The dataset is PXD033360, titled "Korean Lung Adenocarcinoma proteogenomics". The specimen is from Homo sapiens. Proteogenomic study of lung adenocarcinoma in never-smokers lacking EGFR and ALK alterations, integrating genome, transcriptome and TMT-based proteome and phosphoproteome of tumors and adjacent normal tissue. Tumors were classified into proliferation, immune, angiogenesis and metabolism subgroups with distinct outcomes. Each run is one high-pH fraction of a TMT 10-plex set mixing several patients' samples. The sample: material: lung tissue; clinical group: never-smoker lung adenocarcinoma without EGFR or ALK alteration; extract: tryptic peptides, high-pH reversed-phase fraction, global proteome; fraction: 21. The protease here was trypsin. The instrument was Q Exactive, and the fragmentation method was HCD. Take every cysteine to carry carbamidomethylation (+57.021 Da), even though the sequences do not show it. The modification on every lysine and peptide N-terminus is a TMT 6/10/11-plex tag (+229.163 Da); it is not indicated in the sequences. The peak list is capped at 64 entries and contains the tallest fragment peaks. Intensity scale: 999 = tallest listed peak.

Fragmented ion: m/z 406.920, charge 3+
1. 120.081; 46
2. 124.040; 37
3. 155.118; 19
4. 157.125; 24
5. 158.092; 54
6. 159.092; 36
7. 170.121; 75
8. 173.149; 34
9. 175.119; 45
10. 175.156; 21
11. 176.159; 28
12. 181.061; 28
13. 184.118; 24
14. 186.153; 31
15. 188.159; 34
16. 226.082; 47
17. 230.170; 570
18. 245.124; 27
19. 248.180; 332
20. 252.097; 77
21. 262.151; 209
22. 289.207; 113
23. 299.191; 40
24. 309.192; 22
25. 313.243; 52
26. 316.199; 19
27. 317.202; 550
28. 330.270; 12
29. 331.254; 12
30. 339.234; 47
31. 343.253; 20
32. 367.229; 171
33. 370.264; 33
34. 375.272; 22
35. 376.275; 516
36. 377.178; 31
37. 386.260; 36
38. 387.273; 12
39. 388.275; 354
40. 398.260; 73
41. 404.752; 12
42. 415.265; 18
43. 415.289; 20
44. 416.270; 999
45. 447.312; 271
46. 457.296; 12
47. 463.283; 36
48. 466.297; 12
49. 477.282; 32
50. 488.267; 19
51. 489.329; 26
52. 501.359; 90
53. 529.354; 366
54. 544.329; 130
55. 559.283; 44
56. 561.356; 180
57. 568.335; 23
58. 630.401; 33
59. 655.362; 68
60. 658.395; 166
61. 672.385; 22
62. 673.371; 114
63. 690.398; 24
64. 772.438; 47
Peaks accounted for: y1 at 376.28 | y2 at 447.31 | y3 at 561.36 | y4 at 690.40 | b1 at 317.20 | b2 at 416.27 | b3 at 529.35 | b4 at 658.40 | b5 at 772.44 | y3-NH3 at 544.33 | y4-H2O at 672.39 | y4-NH3 at 673.37 | b2-H2O at 398.26 | a1 at 289.21 | a2 at 388.28 | a3 at 501.36 | a4 at 630.40 | cleaved tag at 230.17
Likeliest peptide: SVIENAK, 95%
Chemical formula: C48[13C]8H97N11[15N]2O16
Monoisotopic mass: 1217.7385 Da
Intensity explained: 69%
Bonds covered: 6 of 6
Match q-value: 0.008
Precursor neutral mass: 1217.738 Da
Residues the ladder does not order: none